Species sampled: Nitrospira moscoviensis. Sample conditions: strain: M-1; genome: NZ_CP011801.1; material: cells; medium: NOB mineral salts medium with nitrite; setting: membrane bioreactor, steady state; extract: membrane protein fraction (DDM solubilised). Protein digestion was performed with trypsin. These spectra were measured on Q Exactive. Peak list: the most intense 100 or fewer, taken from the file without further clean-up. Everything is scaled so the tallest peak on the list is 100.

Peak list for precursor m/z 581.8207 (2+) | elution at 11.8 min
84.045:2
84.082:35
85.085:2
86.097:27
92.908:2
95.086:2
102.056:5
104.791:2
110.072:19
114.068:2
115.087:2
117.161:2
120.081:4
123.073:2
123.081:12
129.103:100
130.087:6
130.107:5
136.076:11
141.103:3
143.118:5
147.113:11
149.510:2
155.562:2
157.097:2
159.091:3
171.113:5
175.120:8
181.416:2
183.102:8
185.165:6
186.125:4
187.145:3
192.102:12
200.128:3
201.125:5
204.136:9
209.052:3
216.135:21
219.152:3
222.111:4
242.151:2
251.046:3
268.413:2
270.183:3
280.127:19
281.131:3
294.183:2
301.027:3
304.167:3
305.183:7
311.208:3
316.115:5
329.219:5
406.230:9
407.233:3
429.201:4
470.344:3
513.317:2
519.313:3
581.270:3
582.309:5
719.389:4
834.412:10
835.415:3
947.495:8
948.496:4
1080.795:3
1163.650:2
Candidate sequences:
- SKIDEALTTGK (confidence 99%)
PTMs: none | Monoisotopic mass: 1161.6241 Da | Mass error: +2.3 ppm | Explained intensity: 60% | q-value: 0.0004 | Species: Nitrospira moscoviensis | Residues the ladder does not order: S1-K2, E5-A6
Matched peaks: 147.11 y1, 204.14 y2, 305.18 y3, 406.23 y4, 519.31 y5, 719.39 y7, 834.41 y8, 947.50 y9, 216.14 b2, 329.22 b3, 129.10 y1-H2O, 130.09 y1-NH3, 186.13 y2-H2O, 311.21 b3-H2O, 316.12 internal DEA, 429.20 internal IDEA, 84.05 E-H2O immonium, 84.08 K-NH3 immonium, 86.10 L/I immonium, 102.06 E immonium, 85.09 K-NH3 immonium iso1, 130.11 y1-H2O iso1, 407.23 y4 iso1, 835.42 y8 iso1, 948.50 y9 iso1